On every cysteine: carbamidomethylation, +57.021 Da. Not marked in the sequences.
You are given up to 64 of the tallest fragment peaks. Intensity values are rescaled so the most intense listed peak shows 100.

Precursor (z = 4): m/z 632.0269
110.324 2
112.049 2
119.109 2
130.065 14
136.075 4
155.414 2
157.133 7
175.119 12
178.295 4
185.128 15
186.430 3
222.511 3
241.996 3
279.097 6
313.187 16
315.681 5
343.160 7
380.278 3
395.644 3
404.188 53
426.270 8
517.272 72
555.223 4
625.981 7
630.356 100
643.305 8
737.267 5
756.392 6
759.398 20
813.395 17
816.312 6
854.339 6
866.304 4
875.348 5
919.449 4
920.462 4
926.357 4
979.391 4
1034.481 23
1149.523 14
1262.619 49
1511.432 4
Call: IAQLEEELEEEQGNTELINDR, carrying an iron(III) ion in place of three protons (+52.911 Da) at an undetermined site 90%
From protein: Myosin-9 (Myh9, Q8VDD5)
Protein positions: 1731-1751
Taxon: Mus musculus
Observed mass: 2524.078 Da
What each peak is: 157.133 [a2]; 175.119 [y1]; 185.128 [b2]; 313.187 [b3]; 315.681 [y5++]; 343.160 [internal-IND]; 404.188 [y3]; 426.270 [b4]; 517.272 [y4]; 630.356 [y5]; 737.267 [b6]; 759.398 [y6]; 866.304 [b7]; 979.391 [b8]

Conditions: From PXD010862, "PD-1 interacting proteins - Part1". The specimen is from Mus musculus. Sample conditions: material: CD4+ effector T cells; extract: Strep-Tactin affinity purification of PD-1 complexes. Enzyme: trypsin. Analysis was carried out on Orbitrap Fusion Lumos. Peaks come from MaxQuant's processed lists, in which most multiply charged fragments are given as 1+.